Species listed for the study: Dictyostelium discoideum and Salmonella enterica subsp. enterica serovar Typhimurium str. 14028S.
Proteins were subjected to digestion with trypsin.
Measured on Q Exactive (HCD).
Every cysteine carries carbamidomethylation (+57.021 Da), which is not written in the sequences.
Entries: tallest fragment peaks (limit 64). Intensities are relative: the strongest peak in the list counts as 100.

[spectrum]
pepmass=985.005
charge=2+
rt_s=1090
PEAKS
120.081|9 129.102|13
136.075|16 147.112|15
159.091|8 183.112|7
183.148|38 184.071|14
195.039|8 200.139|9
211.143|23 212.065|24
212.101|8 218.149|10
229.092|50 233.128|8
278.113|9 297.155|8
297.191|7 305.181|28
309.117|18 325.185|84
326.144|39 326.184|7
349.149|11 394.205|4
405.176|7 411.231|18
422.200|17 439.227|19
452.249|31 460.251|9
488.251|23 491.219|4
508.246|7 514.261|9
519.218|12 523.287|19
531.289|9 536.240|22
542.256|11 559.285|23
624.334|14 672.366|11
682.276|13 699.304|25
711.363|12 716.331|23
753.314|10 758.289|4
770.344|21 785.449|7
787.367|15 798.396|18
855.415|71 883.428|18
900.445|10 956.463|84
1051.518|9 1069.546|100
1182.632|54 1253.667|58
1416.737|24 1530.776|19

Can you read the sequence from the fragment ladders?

Precursor record: m/z 985.005 | charge 2+ | neutral mass 1967.995 Da.

From the C-terminus, the y series, with water plus one proton (19.018) as its origin:
y1 147.112: +128.094 = K
y2 218.149: +71.037 = A
y3 305.181: +87.032 = S
y4 452.249: +147.068 = F
y5 523.287: +71.038 = A
y6 624.334: +101.047 = T
y7 711.363: +87.029 = S
y8 798.396: +87.033 = S
y9 855.415: +57.019 = G
y10 956.463: +101.048 = T
y11 1069.546: +113.083 = L/I
y12 1182.632: +113.086 = L/I
y13 1253.667: +71.035 = A
y14 1416.737: +163.070 = Y
y15 1530.776: +114.039 = N
From the last y ion to the whole peptide (MH+): 438.23 = an unresolved gap

b series, read from the N-terminus, beginning at a proton (1.007):
b2 229.092: +228.085 = a gap that fits M + P, or N + N (order open)
b3 326.144: +97.052 = P
b4 439.227: +113.083 = L/I
b6 716.331: +277.104 = a gap that fits N + Y (order open)
b7 787.367: +71.036 = A
b8 900.445: +113.078 = L/I

Reading, N- to C-terminus: [gap 228.085]PLNYALLTGSSTAFSAK (unresolved stretches are given as masses). Each L may be isoleucine.

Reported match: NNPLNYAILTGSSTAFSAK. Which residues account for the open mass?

228.085 = NN (calculated 228.086)
Whole peptide: calculated 1967.995 Da, measured 1967.995.

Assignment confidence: secure, 99%
Marked peaks: 120.081 = Imm-F | 129.102 = y1-H2O | 136.075 = Imm-Y | 147.112 = y1 | 183.148 = PL-CO internal | 200.139 = y2-H2O | 211.143 = PL internal | 212.065 = b2-NH3 | 212.101 = NP internal | 218.149 = y2 | 229.092 = b2 | 278.113 = NY internal | 305.181 = y3 | 309.117 = b3-NH3 | 325.185 = NPL internal | 326.144 = b3 | 349.149 = NYA internal | 411.231 = a4 | 422.200 = b4-NH3 | 439.227 = b4 | 452.249 = y4 | 488.251 = PLNY internal | 523.287 = y5 | 536.240 = b5-NH3 | 559.285 = PLNYA internal | 624.334 = y6 | 672.366 = PLNYAI internal | 699.304 = b6-NH3 | 711.363 = y7 | 716.331 = b6 | 770.344 = b7-NH3 | 787.367 = b7 | 798.396 = y8 | 855.415 = y9 | 883.428 = b8-NH3 | 900.445 = b8 | 956.463 = y10 | 1069.546 = y11 | 1182.632 = y12 | 1253.667 = y13 | 1416.737 = y14 | 1530.776 = y15